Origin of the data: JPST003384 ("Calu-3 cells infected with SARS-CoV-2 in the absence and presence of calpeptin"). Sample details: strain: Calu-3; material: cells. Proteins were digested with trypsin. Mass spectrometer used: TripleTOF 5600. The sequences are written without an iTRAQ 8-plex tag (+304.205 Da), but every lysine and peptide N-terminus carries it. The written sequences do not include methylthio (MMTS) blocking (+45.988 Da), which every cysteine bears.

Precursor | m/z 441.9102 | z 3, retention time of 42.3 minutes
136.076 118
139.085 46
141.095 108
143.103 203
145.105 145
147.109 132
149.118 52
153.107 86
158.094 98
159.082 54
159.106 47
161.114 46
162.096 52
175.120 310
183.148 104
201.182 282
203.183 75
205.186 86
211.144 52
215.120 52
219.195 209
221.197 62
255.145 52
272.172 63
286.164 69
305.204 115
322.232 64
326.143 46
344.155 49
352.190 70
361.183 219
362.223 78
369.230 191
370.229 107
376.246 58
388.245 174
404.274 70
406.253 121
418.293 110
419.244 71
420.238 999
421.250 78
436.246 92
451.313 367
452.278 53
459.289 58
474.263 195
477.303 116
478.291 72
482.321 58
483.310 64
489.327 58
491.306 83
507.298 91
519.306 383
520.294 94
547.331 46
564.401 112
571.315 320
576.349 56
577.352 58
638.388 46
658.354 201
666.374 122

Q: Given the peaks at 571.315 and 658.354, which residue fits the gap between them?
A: The separation is 87.039, consistent with serine (S) at residue mass 87.032.

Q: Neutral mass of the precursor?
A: Evaluating 3 × (m/z − 1.00728) gives 1322.709 Da.

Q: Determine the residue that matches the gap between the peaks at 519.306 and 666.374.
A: Observed 147.068, residue mass 147.068, matched to phenylalanine (F).

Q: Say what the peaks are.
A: {"175.120": "y1 +R", "361.183": "y3 +GE", "474.263": "y4 +I", "571.315": "y5 +P", "286.164": "y5²⁺", "658.354": "y6 +S", "420.238": "b1 +D", "519.306": "b2 +V", "666.374": "b3 +F", "158.094": "y1-NH3", "344.155": "y3-NH3", "491.306": "a2", "638.388": "a3"}

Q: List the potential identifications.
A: DVFSPIGER
ID confidence: 99%

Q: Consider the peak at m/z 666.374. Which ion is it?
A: m/z 666.374 is identified as b3, representing the first 3 residues (DVF), charge 1+.

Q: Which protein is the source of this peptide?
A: Puromycin-sensitive aminopeptidase (NPEPPS, P55786), residues 681 to 689.

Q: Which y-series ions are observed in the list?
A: y1, y3, y4, y5 and y6.